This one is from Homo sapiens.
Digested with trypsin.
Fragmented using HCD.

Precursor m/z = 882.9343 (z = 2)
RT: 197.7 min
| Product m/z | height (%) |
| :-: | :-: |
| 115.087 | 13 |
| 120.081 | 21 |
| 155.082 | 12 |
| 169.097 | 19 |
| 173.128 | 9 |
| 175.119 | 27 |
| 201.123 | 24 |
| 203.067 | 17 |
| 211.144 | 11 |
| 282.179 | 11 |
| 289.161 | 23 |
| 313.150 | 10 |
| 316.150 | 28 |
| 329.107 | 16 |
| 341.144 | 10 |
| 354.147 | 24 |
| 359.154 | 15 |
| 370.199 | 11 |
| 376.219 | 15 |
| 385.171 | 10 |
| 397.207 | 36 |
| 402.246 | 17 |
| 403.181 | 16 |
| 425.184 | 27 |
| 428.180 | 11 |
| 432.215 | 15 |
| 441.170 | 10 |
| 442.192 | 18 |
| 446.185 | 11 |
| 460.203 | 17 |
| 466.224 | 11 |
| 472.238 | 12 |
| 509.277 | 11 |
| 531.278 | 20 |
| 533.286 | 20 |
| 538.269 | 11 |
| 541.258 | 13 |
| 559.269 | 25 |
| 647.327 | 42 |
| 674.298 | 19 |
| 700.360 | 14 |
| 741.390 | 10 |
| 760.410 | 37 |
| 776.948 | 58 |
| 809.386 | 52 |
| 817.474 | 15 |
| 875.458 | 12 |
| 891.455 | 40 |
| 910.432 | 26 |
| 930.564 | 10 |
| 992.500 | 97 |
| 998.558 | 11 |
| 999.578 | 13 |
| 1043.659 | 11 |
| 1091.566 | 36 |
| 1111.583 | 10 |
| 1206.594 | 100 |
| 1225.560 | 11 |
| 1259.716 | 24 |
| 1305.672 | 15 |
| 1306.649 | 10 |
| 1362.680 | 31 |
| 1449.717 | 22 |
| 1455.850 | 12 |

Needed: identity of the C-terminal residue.
Residue: arginine (R).

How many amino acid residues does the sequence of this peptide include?
Number of residues: 16.

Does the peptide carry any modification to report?
No modification to report.

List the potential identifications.
SDLSGVDVTMLNMLNR [99%]

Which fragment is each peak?
173.13	LS-CO internal
175.12	y(1)
201.12	LS internal
203.07	b(2)
289.16	y(2)
316.15	b(3)
359.15	SGVD internal
385.17	b(4)-H2O
402.25	y(3)
403.18	b(4)
442.19	b(5)-H2O
460.20	b(5)
531.28	a(6)
533.29	y(4)
541.26	b(6)-H2O
559.27	b(6)
647.33	y(5)
674.30	b(7)
760.41	y(6)
891.46	y(7)
992.50	y(8)
1091.57	y(9)
1206.59	y(10)
1305.67	y(11)
1362.68	y(12)
1449.72	y(13)

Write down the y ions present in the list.
y1, y2, y3, y4, y5, y6, y7, y8, y9, y10, y11, y12 and y13.